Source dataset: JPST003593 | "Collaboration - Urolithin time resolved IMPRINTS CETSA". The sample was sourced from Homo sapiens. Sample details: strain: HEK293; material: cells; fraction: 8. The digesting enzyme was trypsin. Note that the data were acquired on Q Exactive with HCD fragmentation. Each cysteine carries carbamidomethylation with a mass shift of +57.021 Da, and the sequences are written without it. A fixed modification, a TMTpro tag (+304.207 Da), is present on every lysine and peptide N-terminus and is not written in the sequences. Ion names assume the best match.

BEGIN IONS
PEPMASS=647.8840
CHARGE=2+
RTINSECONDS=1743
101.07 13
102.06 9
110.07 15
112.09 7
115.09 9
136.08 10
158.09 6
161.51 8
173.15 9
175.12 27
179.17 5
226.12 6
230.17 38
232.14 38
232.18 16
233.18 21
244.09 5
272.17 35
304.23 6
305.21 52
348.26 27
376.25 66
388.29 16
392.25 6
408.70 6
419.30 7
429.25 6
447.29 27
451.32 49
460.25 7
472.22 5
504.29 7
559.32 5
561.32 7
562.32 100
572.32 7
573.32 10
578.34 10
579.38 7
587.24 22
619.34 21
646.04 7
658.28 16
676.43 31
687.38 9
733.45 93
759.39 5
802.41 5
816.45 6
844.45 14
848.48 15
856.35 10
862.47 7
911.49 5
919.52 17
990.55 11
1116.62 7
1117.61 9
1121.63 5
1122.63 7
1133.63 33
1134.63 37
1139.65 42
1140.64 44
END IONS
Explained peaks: y1 +K (451.32), y2 +Q (579.38), y3 +P (676.43), y4 +G (733.45), y5 +D (848.48), y6 +A (919.52), b1 +A (376.25), b2 +A (447.29), b3 +D (562.32), b4 +G (619.34), b6 +PQ (844.45), a1 (348.26), a2 (419.30), a6 (816.45), PQ internal (226.12), ADG internal (244.09), Imm-Q (101.07), tag ion (305.21)
Candidates, best first:
1) AADGPQK - near certain, 99%
Calculated monoisotopic mass: 1293.7538 Da | Backbone bonds with an ion: 6 of 6 | Protein match: Ribosomal RNA small subunit methyltransferase NEP1 (EMG1, Q92979) | Residues: 148-154 | Species: Homo sapiens | Residues the ladder does not order: none